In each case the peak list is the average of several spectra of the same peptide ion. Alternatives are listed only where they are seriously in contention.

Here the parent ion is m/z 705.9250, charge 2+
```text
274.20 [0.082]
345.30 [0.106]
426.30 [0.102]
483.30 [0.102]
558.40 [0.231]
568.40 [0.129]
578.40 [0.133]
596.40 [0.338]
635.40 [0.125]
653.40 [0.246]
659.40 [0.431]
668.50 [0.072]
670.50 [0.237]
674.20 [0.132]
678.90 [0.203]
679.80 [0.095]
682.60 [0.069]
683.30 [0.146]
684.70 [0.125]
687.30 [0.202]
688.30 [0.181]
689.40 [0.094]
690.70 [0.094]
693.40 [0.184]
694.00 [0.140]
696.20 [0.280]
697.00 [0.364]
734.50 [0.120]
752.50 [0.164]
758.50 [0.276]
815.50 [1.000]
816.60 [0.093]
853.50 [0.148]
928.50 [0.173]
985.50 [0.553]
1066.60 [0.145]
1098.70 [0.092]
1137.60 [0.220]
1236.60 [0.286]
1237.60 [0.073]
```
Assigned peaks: 274.20 y2 +VR, 345.30 y3 +A, 558.40 y5 +NV, 659.40 y6 +T, 758.50 y7 +V, 815.50 y8 +G, 928.50 y9 +I, 985.50 y10 +G, 1098.70 y11 +L, 670.50 y14(2+) +GAL, 426.30 b5, 483.30 b6 +G, 596.40 b7 +I, 653.40 b8 +G, 752.50 b9 +V, 853.50 b10 +T, 1066.60 b12 +NV, 1137.60 b13 +A, 1236.60 b14 +V, 578.40 b7-18, 635.40 b8-18, 734.50 b9-18, 568.40 a7, 697.00 precursor-18(2+), 816.60 y8+i, 1237.60 b14+i
Putative peptide: AGALLGIGVTNVAVR
P(correct): 99%
Close rivals: n/a
Modified residues: none
Cleavages seen: 11 of 14

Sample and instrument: The sample analysed here came from Schizosaccharomyces pombe. Fragmentation was done with CID. Fragments were measured at unit resolution, so match them within 0.5 m/z.